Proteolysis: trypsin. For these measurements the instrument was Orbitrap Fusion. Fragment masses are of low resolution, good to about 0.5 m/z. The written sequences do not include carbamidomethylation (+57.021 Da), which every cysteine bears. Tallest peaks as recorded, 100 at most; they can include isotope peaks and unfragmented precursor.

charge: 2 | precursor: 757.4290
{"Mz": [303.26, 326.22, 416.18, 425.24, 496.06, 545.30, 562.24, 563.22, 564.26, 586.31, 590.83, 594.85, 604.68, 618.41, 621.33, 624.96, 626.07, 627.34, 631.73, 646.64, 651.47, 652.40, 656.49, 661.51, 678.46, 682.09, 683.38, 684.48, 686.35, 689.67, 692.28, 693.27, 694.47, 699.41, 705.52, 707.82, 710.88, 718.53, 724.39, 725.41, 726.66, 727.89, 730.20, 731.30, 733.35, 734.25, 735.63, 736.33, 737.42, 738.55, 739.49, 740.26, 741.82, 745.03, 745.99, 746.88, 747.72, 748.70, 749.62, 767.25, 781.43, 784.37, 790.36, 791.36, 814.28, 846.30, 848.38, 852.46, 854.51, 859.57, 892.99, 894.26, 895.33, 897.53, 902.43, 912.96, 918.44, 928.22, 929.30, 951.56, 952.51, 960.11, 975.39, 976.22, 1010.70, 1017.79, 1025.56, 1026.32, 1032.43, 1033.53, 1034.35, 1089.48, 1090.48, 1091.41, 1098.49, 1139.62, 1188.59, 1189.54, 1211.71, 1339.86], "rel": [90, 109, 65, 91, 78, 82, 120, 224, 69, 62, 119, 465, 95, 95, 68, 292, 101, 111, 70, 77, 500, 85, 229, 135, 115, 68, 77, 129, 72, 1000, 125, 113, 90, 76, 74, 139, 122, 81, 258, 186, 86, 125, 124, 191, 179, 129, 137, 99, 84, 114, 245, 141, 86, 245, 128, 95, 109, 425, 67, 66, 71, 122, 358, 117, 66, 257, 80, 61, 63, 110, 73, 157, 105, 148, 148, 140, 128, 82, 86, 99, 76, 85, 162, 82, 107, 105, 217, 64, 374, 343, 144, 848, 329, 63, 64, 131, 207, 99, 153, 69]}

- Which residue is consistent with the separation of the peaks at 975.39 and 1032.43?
  The spacing of 57.04 matches glycine (G), whose residue mass is 57.02.

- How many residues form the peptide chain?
  Its length is 16 residues.

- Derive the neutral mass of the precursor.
  The calculation (m/z − 1.00728) × 2 returns 1512.843 Da.

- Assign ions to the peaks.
  1089.48: y12
651.47: y14^2
594.85: y13^2
748.70: parent-H2O^2
1032.43: y11
790.36: y8
1090.48: y12 isotope
724.39: b8
563.22: y5
1188.59: y13
733.35: y7
975.39: y10
1211.71: b13
707.82: y15^2
918.44: y9
791.36: y8 isotope
326.22: b3
1189.54: y13 isotope
951.56: b11
425.24: b4
303.26: y3
545.30: y12^2 or y5-H2O
976.22: y10 isotope
952.51: b11 isotope
781.43: b9
1339.86: b15
564.26: y5 isotope
416.18: y4
1098.49: b12

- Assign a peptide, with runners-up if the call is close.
  VLIVGGGQGGIM[Oxidation]LGAR
Reliability: 99%